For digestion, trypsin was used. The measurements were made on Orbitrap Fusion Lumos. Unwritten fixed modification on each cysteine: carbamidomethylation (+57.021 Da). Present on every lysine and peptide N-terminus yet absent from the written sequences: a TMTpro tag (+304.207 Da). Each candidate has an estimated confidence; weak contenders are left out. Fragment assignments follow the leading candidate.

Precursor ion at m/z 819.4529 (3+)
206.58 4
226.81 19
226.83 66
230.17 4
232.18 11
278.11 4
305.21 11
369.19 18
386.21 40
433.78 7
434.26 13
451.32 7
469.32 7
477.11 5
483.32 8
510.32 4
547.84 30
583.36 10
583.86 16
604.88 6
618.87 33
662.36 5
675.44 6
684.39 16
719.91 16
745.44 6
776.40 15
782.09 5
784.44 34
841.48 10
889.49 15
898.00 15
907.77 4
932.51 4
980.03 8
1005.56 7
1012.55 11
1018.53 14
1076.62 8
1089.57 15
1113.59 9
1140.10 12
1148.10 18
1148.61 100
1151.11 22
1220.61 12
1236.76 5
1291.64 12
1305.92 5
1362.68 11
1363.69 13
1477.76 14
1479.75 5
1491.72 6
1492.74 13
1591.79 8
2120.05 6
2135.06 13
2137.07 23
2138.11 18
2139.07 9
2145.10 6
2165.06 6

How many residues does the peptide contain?
It contains 16 residues.

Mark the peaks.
{"386.21": "y3 +PNR", "662.36": "y5 +YI", "776.40": "y6 +N", "889.49": "y7 +L", "1018.53": "y8 +E", "1089.57": "y9 +A", "1220.61": "y10 +M", "1291.64": "y11 +A", "1362.68": "y12 +A", "1491.72": "y13 +E", "434.26": "b1 +E", "433.78": "b2++ +K", "483.32": "b3++ +V", "547.84": "b4++ +E", "583.36": "b5++ +A", "618.87": "b6++ +A", "684.39": "b7++ +M", "719.91": "b8++ +A", "784.44": "b9++ +E", "898.00": "b11++ +LN", "369.19": "y3-NH3", "305.21": "cleaved tag", "1363.69": "y12 isotope"}

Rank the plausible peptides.
EKVEAAMAELNYIPNR
ID confidence: very strong

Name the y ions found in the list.
y3, y5, y6, y7, y8, y9, y10, y11, y12 and y13.

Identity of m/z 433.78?
Peak at m/z 433.78, assigned b2++: the first 2 residues (EK), charge 2+.